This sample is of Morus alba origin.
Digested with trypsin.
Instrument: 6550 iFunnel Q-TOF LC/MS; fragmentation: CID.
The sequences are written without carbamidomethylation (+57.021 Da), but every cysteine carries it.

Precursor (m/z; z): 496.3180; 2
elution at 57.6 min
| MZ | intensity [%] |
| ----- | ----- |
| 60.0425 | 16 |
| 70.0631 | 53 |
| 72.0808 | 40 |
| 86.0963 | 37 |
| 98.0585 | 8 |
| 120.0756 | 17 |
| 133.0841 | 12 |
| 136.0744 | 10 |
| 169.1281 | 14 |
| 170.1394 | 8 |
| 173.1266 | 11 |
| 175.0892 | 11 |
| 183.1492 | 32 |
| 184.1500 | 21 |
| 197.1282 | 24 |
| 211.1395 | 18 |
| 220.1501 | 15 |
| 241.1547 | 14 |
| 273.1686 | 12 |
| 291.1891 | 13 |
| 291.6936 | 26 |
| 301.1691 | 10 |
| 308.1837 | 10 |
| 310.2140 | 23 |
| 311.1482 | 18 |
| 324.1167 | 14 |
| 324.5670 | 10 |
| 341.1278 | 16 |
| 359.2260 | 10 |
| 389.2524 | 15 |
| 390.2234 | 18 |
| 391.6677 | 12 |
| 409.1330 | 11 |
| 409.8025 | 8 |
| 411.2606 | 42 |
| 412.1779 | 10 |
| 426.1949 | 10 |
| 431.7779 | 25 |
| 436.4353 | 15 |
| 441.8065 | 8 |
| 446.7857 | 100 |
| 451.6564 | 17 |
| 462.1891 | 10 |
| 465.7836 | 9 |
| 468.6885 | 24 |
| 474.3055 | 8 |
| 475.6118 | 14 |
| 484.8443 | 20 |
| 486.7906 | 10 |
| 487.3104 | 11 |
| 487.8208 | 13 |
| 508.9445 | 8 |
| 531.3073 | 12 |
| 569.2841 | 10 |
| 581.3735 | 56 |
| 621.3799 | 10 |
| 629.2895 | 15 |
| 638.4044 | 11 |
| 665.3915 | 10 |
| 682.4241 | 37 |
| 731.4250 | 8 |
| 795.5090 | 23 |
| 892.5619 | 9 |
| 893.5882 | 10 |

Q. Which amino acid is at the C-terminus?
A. Residue: arginine (R).

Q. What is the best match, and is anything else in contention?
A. VPITPLVPR (probable)

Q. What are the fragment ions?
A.
  581.3735 y5+
  291.1891 y5++
  682.4241 y6+ +T
  795.5090 y7+ +I
  892.5619 y8+ +P
  446.7857 y8++
  197.1282 b2+ +VP
  310.2140 b3+ +I
  411.2606 b4+ +T
  665.3915 y6-NH3+
  389.2524 y7-H2O++
  487.3104 prec-H2O++
  70.0631 imm. P
  72.0808 imm. V
  86.0963 imm. L/I

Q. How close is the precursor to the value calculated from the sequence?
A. Error in ppm: -1.2 (calculated m/z 496.3186).

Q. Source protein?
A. Nuclear pore complex protein (L484_012581, W9QKS5, Morus notabilis), residues 281 to 289.

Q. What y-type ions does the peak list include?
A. y5, y6, y7 and y8.

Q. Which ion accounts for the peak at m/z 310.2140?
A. That peak, m/z 310.2140, is b3+: the first 3 residues (VPI), charge 1+.